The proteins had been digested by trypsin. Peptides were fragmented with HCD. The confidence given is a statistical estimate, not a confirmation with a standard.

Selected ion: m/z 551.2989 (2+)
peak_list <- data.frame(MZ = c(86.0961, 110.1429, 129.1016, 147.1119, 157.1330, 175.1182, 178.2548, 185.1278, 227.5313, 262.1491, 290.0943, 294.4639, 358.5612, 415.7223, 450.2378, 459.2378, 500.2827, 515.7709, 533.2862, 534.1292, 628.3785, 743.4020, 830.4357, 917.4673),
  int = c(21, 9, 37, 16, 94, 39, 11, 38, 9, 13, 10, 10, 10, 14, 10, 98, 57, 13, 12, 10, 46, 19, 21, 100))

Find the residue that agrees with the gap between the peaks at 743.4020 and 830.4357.
Spacing 87.0337 -> serine (S), residue mass 87.0320.

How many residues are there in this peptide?
It has 10 residues.

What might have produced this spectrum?
AISSDKPIDR (99%)

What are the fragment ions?
ion	m/z
y1	175.1182
y4	500.2827
y5	628.3785
y6	743.4020
y7	830.4357
y7(2+)	415.7223
y8	917.4673
y8(2+)	459.2378
b2	185.1278
y8-18(2+)	450.2378
a2	157.1330
Imm-L/I	86.0961

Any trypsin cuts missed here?
No, none.

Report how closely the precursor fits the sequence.
The theoretical m/z is 551.2986, which gives an error of +0.6 ppm.

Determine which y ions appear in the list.
y1, y4, y5, y6, y7 and y8.